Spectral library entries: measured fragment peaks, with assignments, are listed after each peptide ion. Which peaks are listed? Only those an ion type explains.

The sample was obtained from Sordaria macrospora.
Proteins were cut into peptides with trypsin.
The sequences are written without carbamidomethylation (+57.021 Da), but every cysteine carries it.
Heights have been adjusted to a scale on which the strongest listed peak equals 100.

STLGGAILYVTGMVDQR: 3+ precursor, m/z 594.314
BEGIN PEAKS
peak 136.075 48 <Imm-Y>
peak 159.076 4 <internal-TG>
peak 161.092 10 <a2>
peak 171.076 6 <b2-H2O>
peak 175.119 7 <y1>
peak 186.087 2 <internal-GGA>
peak 189.086 13 <b2>
peak 201.123 3 <internal-VT>
peak 227.176 2 <internal-IL>
peak 235.144 6 <internal-YV-CO>
peak 242.150 2 <internal-GAI>
peak 249.160 4 <internal-LY-CO>
peak 263.139 2 <internal-YV>
peak 277.154 2 <internal-LY>
peak 284.161 9 <b3-H2O>
peak 286.150 6 <y2-NH3>
peak 290.115 3 <internal-TGM>
peak 299.171 14 <internal-LGGA>
peak 303.177 76 <y2>
peak 401.177 2 <y3-NH3>
peak 418.204 15 <y3>
peak 469.240 10 <b6-H2O>
peak 487.250 6 <b6>
peak 517.272 22 <y4>
peak 572.342 3 <a7>
peak 582.326 9 <b7-H2O>
peak 600.332 11 <b7>
peak 648.312 17 <y5>
peak 695.405 12 <b8-H2O>
peak 705.336 73 <y6>
peak 713.422 9 <b8>
peak 788.369 2 <y7-H2O>
peak 806.382 100 <y7>
peak 858.471 5 <b9-H2O>
peak 876.475 6 <b9>
peak 887.440 2 <y8-H2O>
peak 905.447 28 <y8>
peak 1050.506 7 <y9-H2O>
peak 1068.512 25 <y9>
peak 1181.606 9 <y10>
END PEAKS
Match confidence: confident, 99%